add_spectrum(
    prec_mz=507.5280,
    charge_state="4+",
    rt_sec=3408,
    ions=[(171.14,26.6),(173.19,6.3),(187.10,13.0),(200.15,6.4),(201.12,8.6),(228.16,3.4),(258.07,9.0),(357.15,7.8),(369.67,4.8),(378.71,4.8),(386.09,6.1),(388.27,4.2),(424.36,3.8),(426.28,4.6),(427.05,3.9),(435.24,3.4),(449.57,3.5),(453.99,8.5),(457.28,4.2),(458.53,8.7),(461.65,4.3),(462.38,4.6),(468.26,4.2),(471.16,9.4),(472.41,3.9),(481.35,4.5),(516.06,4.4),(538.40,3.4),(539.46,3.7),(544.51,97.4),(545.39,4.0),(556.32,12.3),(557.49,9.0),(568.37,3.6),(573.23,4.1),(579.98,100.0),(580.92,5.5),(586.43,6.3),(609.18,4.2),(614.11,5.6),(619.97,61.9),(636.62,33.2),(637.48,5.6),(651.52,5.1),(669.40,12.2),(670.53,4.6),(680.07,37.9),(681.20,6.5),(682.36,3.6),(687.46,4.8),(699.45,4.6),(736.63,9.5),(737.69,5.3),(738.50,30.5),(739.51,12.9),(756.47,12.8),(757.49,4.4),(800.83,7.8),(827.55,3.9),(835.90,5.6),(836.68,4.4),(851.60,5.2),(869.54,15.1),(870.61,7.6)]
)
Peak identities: 458.53: y7++; 544.51: y9++; 579.98: y10++; 636.62: y11++; 680.07: y12++; 453.99: y12+++; 736.63: y13++; 619.97: y17+++; 171.14: b2+; 228.16: b3+; 357.15: b4+; 556.32: b6+; 669.40: b7+; 756.47: b8+; 869.54: b9+; 435.24: b9++; 471.16: b10++; 738.50: b8-H2O+; 200.15: a3+; 670.53: b7+ 13C; 739.51: b8-H2O+ 13C; 757.49: b8+ 13C; 870.61: b9+ 13C
Best match: GLGEAQLSLAGDVDELKRR
P(correct): 99%
Mods: none | Elemental formula: C85H147N27O30 | Bond coverage: 9 of 18

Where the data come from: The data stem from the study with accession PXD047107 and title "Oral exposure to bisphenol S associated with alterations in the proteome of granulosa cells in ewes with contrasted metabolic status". Sample source (organism): Ovis aries. The digest was prepared with trypsin. Instrument used: LTQ Orbitrap Velos. Fragment masses are of low resolution, good to about 0.5 m/z.